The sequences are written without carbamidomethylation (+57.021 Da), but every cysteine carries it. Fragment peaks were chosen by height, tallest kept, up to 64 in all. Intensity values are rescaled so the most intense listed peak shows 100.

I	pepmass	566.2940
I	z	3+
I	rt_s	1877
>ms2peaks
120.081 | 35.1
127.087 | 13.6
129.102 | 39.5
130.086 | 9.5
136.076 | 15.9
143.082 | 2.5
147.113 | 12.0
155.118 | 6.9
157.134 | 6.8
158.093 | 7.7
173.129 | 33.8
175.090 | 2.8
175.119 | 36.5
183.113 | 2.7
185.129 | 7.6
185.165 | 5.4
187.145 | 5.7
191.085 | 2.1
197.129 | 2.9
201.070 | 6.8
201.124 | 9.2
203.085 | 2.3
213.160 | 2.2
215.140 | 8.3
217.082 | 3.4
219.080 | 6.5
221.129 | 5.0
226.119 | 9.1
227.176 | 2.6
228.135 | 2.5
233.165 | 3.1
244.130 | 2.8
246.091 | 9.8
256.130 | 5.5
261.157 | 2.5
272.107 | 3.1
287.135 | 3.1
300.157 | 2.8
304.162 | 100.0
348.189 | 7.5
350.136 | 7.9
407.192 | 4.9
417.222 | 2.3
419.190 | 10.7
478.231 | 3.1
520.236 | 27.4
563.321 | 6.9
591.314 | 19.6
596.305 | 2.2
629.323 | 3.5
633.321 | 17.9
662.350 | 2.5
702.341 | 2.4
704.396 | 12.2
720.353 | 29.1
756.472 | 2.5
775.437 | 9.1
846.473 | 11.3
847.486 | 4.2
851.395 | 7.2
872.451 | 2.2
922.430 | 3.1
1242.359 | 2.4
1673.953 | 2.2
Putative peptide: KYDAIIAAMSITDER - near certain, 98%
PTMs: none
Calculated monoisotopic mass: 1695.8502 Da
Error: +5.9 ppm
Explained intensity: 69%
Cleavages seen: 12 of 14
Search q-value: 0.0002
Neutral mass: 1695.860 Da
Residues whose order the peaks leave open: K1-D3
Fragment matches:
immonium Y	136.076
int(AA)	143.082
int(AI-CO)	157.134
y1-NH3	158.093
int(SI-CO)	173.129
int(AM-CO)	175.090
y1	175.119
int(SI-H2O)	183.113
int(AI)	185.129
int(IT-CO)	187.145
int(MS-CO)	191.085
int(IT-H2O)	197.129
int(MS-H2O)	201.070
int(SI)	201.124
int(AM)	203.085
int(IT)	215.140
int(TD)	217.082
int(MS)	219.080
int(II)	227.176
y2-NH3	287.135
int(DAI)	300.157
y2	304.162
int(YDA)	350.136
b3	407.192
y3	419.190
b4	478.231
y4	520.236
a5	563.321
b5	591.314
y5	633.321
y6-H2O	702.341
b6	704.396
y6	720.353
b7	775.437
b8	846.473
y7	851.395
y8	922.430

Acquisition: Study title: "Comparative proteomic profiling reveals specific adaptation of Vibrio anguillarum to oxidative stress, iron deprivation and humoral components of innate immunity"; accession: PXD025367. The analysed material came from Vibrio anguillarum. Proteins were digested with trypsin. Measured on Q Exactive (HCD).